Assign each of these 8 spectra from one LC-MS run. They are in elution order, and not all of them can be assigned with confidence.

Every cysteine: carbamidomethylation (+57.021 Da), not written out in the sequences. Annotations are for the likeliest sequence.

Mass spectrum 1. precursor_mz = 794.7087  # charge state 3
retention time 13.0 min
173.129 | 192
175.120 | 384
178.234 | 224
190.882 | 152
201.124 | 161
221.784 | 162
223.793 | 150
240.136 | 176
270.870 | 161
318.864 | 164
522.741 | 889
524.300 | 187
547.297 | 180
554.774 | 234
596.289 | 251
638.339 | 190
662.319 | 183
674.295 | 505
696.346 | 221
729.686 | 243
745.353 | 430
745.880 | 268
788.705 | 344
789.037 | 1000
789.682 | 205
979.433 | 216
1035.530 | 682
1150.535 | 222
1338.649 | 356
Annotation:
- y1 +R, 175.120
- y9, 1035.530
- y12 +TSD, 1338.649
- b8(2+), 522.741
- b11(2+) +TSD, 674.295
- b17(2+), 979.433
- parent-18(3+), 788.705
- parent-17(3+), 789.037
- int(VT-28), 173.129
- int(VT), 201.124
Rank 1: ERREEQTDTSDGESVTHHIR - 60%

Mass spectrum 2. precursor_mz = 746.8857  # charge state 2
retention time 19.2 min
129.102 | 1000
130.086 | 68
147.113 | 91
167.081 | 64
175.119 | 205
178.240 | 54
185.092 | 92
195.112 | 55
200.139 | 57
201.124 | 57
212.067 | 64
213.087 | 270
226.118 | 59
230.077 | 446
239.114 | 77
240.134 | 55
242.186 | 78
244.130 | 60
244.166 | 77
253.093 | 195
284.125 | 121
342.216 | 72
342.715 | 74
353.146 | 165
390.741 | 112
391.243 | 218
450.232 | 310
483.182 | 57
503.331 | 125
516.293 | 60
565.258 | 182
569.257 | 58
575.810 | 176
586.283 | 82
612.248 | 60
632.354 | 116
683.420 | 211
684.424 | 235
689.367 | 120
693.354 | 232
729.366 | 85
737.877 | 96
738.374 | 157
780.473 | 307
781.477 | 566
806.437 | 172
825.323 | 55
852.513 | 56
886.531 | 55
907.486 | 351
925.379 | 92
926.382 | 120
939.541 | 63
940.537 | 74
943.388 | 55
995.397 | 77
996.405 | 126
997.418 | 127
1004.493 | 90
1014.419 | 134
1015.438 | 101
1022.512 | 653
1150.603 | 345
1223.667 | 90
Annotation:
- y1 +R, 175.119
- y4 +TSS, 450.232
- y5 +D, 565.258
- y6 +K, 693.354
- y7 +L, 806.437
- y8 +T, 907.486
- y9 +D, 1022.512
- y10 +K, 1150.603
- y10(2+), 575.810
- y11(2+) +L, 632.354
- y12(2+) +N, 689.367
- b2 +DN, 230.077
- b5 +LKD, 586.283
- y9-18, 1004.493
- b2-18, 212.067
- b5-17, 569.257
- parent-18(2+), 737.877
- parent-17(2+), 738.374
Rank 1: DNLKDTLKDTSSR - 99%
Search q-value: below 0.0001 | Order not shown by the fragments: T10-S12

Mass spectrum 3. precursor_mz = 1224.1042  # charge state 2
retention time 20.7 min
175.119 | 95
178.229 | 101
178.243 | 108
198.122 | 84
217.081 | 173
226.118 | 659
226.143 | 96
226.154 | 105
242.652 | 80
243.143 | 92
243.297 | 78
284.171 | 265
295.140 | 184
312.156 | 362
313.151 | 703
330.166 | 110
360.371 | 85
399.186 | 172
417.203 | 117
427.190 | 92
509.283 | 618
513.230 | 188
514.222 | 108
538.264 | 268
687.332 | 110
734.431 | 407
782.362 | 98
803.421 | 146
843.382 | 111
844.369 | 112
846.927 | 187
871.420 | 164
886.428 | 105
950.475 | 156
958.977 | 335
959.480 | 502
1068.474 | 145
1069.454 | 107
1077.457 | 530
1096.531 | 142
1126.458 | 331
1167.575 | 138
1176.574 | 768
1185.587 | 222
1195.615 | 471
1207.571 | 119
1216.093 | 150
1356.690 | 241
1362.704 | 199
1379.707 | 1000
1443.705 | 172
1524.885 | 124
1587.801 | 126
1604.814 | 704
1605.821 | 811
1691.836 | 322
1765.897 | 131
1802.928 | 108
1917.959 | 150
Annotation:
- y2 +HK, 284.171
- y4 +PQ, 509.283
- y6 +PK, 734.431
- y10, 1195.615
- y12 +PS, 1379.707
- y14 +PQ, 1604.814
- y15 +S, 1691.836
- y17(2+) +PQ, 958.977
- b2 +DT, 217.081
- b3 +L, 330.166
- b4 +S, 417.203
- b8, 843.382
- y14-17, 1587.801
- y17-17(2+), 950.475
- b3-18, 312.156
- b4-18, 399.186
- b5-18, 513.230
- b5-17, 514.222
- int(PQ-28), 198.122
- int(PQ), 226.118
- int(PK), 226.154
- int(PQS-18), 295.140
- int(PQS), 313.151
- int(SNPQ), 427.190
- int(PQSPQ), 538.264
- y17(2+) iso1, 959.480
- y14 iso1, 1605.821
Rank 1: DTLSNPQSPQPSPYNSPKPQHK - 99%
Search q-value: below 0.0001 | Order not shown by the fragments: D1-T2, P6-Q7, P9-Q10, P11-S12, P13-S16, P17-K18, P19-Q20, H21-K22

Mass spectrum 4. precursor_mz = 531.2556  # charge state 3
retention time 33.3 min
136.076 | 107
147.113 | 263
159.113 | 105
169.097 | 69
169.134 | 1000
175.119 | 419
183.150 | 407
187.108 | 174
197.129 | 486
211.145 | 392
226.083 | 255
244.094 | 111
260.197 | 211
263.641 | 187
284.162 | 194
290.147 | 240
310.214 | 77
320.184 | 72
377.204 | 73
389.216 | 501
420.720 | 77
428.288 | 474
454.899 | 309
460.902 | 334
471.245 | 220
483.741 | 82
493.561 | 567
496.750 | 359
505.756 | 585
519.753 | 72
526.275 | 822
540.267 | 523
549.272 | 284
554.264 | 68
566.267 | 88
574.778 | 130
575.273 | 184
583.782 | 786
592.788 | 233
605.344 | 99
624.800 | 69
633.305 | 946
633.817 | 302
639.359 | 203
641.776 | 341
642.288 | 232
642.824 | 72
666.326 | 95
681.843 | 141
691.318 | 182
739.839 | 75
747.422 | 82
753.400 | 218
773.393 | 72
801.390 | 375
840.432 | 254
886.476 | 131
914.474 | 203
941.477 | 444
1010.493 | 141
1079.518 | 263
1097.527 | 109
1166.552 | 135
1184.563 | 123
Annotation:
- y1 +R, 175.119
- y2 +D, 290.147
- y3 +V, 389.216
- y4 +H, 526.275
- y4(2+), 263.641
- y5 +L, 639.359
- y5(2+), 320.184
- y6 +N, 753.400
- y6(2+), 377.204
- y7 +S, 840.432
- y7(2+), 420.720
- y8 +T, 941.477
- y8(2+), 471.245
- y11(2+) +SSS(ph), 641.776
- y12(2+) +V, 691.318
- y13(2+) +P, 739.839
- y13(3+), 493.561
- b2 +LP, 211.145
- b3 +V, 310.214
- y9-98(2+), 505.756
- y10-98, 1097.527
- y10-98(2+), 549.272
- y11-98, 1184.563
- y11-98(2+), 592.788
- a2, 183.150
- int(PVS), 284.162
Rank 1: LPVSSS(ph)TSNLHVDR - 95%
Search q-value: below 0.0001 | Order not shown by the fragments: S4-S6
Apparently also in the isolation window: DVFRDPALK (2+), giving y1 147.113, y2 260.197, y4 428.288, b5 633.305, b7 801.390, b8 914.474

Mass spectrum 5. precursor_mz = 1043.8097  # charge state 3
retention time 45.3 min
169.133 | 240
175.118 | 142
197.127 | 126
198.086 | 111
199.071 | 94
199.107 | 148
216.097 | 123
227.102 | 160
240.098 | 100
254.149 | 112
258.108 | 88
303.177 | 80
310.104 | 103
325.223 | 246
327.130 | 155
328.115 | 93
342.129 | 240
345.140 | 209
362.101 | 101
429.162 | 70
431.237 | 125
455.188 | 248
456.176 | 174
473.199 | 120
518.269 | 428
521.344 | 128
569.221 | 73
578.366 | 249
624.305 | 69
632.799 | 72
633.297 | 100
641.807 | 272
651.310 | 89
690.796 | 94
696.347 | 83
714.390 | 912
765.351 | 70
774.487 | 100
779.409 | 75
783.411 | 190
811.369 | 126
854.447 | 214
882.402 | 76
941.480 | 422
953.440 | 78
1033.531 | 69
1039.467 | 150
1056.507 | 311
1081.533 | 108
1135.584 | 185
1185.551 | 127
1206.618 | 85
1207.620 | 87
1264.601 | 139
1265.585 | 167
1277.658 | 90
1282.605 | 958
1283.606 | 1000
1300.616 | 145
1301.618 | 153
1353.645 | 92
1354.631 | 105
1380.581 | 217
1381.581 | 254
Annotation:
- y1 +R, 175.118
- y2 +Q, 303.177
- y3 +Q, 431.237
- y4 +S, 518.269
- y6 +PV, 714.390
- y9 +SAS(ph), 1039.467
- y12 +PED, 1380.581
- y12(2+), 690.796
- b2 +QS, 216.097
- b3 +E, 345.140
- b4 +Q, 473.199
- y7-98, 783.411
- y8-98, 854.447
- y9-98, 941.480
- y10-98, 1056.507
- y11-98, 1185.551
- y12-98, 1282.605
- y12-98(2+), 641.807
- y13-98, 1353.645
- b2-18, 198.086
- b2-17, 199.071
- b3-18, 327.130
- b3-17, 328.115
- b4-18, 455.188
- b4-17, 456.176
- b6-18, 651.310
- b7-18, 779.409
- b10-17, 1033.531
- int(PV-28), 169.133
- int(PV), 197.127
- int(PE-28), 199.107
- int(PE), 227.102
- int(EQ-18), 240.098
- int(PVG), 254.149
- int(EQ), 258.108
- int(PVK), 325.223
- int(PED), 342.129
- int(MDD), 362.101
- int(PEDS), 429.162
- int(PVKPV), 521.344
- int(PVKPVG), 578.366
- y12-98 iso1, 1283.606
- y12 iso1, 1381.581
Rank 1: QSEQPVKPVGPVMDDAAPEDSAS(ph)PVSQQR - 99%
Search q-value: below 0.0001 | Order not shown by the fragments: Q1-S2, P5-A17, P18-D20, S21-S23, P24-V25

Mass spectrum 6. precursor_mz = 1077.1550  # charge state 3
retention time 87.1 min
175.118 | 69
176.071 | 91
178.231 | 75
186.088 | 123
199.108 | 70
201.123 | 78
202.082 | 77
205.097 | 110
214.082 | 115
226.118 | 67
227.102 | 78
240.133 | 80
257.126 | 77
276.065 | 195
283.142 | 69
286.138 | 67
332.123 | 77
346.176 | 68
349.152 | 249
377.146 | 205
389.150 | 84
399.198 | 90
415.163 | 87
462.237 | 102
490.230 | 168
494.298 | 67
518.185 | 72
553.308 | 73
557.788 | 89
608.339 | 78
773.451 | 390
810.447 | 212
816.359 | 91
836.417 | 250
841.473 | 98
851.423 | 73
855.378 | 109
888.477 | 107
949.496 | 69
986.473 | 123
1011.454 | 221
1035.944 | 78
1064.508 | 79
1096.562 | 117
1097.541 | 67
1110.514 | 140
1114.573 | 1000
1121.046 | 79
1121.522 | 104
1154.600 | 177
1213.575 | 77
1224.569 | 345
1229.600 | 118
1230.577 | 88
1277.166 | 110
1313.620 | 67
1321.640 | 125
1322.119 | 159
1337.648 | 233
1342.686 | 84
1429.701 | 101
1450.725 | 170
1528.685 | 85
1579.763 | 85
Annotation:
- y6, 773.451
- y7 +D, 888.477
- y9 +PE, 1114.573
- y9(2+), 557.788
- y10 +D, 1229.600
- y11 +L, 1342.686
- y12 +S, 1429.701
- y9-18, 1096.562
- y9-17, 1097.541
- b3-98, 214.082
- b4-98, 377.146
- b5-98, 490.230
Rank 1: SGS(ph)YLNSSINSAWSEHSLDPEDIRDELK - 40% / S(ph)GSYLNSSINSAWSEHSLDPEDIRDELK - 35% / SGSYLNSSINSAWS(ph)EHSLDPEDIRDELK - 5%
Apparently also in the isolation window: GQCDLELINVCNENSLFK (2+), giving b2 186.088, y4 494.298, y5 608.339, b7 816.359, y7 851.423, y8 1011.454, y10 1224.569, y11 1337.648

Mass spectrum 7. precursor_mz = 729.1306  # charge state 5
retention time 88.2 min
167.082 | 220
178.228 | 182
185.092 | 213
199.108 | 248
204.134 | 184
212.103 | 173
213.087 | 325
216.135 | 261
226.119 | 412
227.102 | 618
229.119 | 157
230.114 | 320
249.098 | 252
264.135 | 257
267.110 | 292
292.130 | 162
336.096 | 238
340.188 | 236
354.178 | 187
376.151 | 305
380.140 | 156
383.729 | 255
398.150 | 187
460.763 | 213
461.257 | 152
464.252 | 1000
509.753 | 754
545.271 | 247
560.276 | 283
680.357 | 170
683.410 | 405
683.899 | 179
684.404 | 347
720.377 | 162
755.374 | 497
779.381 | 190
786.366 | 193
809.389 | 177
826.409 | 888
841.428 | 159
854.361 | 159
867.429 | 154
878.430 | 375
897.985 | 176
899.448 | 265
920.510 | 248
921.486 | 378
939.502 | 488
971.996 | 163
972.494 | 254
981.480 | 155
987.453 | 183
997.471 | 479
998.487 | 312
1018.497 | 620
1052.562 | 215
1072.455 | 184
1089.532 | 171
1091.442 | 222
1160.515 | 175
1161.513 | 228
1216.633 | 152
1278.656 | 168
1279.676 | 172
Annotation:
- y2 +GK, 204.134
- y4 +PY, 464.252
- y6 +YQ, 755.374
- y7 +A, 826.409
- y8 +I, 939.502
- y9 +I, 1052.562
- y11 +PE, 1278.656
- b2 +EH, 267.110
- b3 +M, 398.150
- y7-17, 809.389
- b2-18, 249.098
- b3-18, 380.140
- b15-17(2+), 854.361
- int(PEI), 340.188
Rank 1: EHMMDGVTTRTFCGTPDY(ph)IAPEIIAYQPYGK - 50% / EHMMDGVTTRTFCGT(ph)PDYIAPEIIAYQPYGK - 15% / EHMMDGVT(ph)TRTFCGTPDYIAPEIIAYQPYGK - 10% / EHMMDGVTT(ph)RTFCGTPDYIAPEIIAYQPYGK - 10%

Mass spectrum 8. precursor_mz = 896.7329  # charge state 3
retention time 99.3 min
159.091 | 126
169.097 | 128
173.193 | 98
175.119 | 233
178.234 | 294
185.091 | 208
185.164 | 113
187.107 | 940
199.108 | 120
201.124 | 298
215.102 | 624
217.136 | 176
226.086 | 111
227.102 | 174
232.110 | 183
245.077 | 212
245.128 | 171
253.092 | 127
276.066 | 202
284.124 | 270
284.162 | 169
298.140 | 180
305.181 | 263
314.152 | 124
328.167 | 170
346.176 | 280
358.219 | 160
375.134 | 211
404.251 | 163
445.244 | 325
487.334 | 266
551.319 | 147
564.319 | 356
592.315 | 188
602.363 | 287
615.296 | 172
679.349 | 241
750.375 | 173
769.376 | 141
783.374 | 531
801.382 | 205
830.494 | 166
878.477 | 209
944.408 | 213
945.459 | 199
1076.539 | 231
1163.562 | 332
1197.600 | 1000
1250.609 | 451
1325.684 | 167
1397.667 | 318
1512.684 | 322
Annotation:
- y4, 487.334
- y5 +D, 602.363
- y9, 1076.539
- y10 +S, 1163.562
- y11 +S, 1250.609
- y12 +F, 1397.667
- y13 +D, 1512.684
- y16(2+) +DEM, 944.408
- b2 +DV, 215.102
- b7, 801.382
- b7-18, 783.374
- a2, 187.107
- int(DCV), 375.134
Rank 1: DVLDCVVDEMDFSSMDLDDALRK - 90%
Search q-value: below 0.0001 | Order not shown by the fragments: D1-V2, L3-V7, D8-M10, M15-D18, A20-K23

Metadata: Species sampled: Mus musculus. Recorded for this sample: strain: C57; material: sensorimotor cortex homogenate; treatment: alpha-synuclein preformed fibrils; time: 3 months post-injection; extract: phosphopeptide enrichment (PolyMAC). Proteolysis was carried out with trypsin. The instrument was Orbitrap Fusion Lumos, and the fragmentation method was HCD.